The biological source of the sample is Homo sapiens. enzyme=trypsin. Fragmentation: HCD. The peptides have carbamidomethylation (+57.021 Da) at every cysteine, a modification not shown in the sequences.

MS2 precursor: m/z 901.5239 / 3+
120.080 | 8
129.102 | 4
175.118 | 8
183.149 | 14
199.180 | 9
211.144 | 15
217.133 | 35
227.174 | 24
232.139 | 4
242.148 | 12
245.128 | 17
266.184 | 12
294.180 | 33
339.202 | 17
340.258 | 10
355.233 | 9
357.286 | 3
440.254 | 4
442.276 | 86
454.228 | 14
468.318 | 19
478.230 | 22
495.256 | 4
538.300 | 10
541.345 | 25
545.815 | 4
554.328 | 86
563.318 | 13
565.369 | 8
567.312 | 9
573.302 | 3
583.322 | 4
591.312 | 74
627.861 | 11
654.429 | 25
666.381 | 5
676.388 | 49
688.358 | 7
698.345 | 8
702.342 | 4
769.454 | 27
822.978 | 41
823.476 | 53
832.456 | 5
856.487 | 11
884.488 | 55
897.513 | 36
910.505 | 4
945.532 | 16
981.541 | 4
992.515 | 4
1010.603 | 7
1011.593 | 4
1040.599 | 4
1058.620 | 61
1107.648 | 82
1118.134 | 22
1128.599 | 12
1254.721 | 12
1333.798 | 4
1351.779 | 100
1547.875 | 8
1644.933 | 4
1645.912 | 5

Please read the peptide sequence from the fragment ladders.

A precursor at m/z 901.5239 with charge 3+ means a neutral mass of 2701.550 Da.

y ions read from the C-terminal end; the starting point is water plus a proton (19.018):
y1 175.118: +156.100 = R
y2 232.139: +57.021 = G
y4 442.276: +210.137 = perhaps L/I + P (order unknown)
y5 541.345: +99.069 = V
y6 654.429: +113.084 = L/I
y7 769.454: +115.025 = D
y8 897.513: +128.059 = Q
y9 1010.603: +113.090 = L/I
y10 1107.648: +97.045 = P
y11 1254.721: +147.073 = F
y(n) 1547.875: +293.154 = perhaps H + R (order unknown)
y(n) 1644.933: +97.058 = P
Final y -> MH+: 1057.62 = a stretch that the mass alone does not identify

With a proton (1.007) as the starting point, the b ladder from the N-terminus reads:
b2 227.174: +226.167 = possibly L/I + L/I
b3 340.258: +113.084 = L/I
b4 468.318: +128.060 = Q
b5 565.369: +97.051 = P
b(n) 945.532: +380.163 = a stretch that the mass alone does not identify
b(n) 1058.620: +113.088 = L/I
b(n) 1351.779: +293.159 = perhaps H + R (order unknown)

Between the cleavages of b 1351.779 and y 1547.875, by the precursor mass: 196.09 = a stretch that the mass alone does not identify
Between the cleavages of b 1351.779 and y 1254.721, by the precursor mass: 97.06 = P

The steps fix (226.167 Da)LQP(380.163 Da)LP(196.09 Da)PFPLQDLV(210.137 Da)GR, where a mass stands for residues that they leave open. Mass does not tell L from I, so L stands for either.

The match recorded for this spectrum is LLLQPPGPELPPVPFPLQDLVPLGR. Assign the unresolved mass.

Gap 226.167 -> LL (226.168)
Gap 380.163 -> PGPE (380.170)
Gap 196.09 -> PV (196.121)
Gap 210.137 -> PL (210.137)
Its calculated mass is 2701.557 Da, and the precursor gives 2701.550.

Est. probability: 99%
Labelled peaks:
Imm-F: 120.080
y1: 175.118
internal-LP-CO: 183.149
a2: 199.180
internal-LP: 211.144
internal-PF-CO: 217.133
b2: 227.174
y2: 232.139
internal-LQ: 242.148
internal-PF: 245.128
internal-PPV: 294.180
internal-LQP: 339.202
b3: 340.258
internal-LLQ: 355.233
y8-H2O++: 440.254
y4: 442.276
internal-PLQD: 454.228
b4: 468.318
internal-PPGPE: 478.230
internal-PPVPF: 538.300
y5: 541.345
y10-NH3++: 545.815
y10++: 554.328
b5: 565.369
internal-PLQDL: 567.312
internal-PFPLQ: 583.322
internal-PPGPEL: 591.312
y11++: 627.861
y6: 654.429
internal-PLQDLV: 666.381
y12++: 676.388
internal-PFPLQD: 698.345
y7: 769.454
y15++: 822.978
y15++ iso1: 823.476
y8: 897.513
b9: 945.532
y9: 1010.603
b10-H2O: 1040.599
b10: 1058.620
y10: 1107.648
y21++: 1118.134
y11: 1254.721
b13-H2O: 1333.798
b13: 1351.779
y14: 1547.875
y15: 1644.933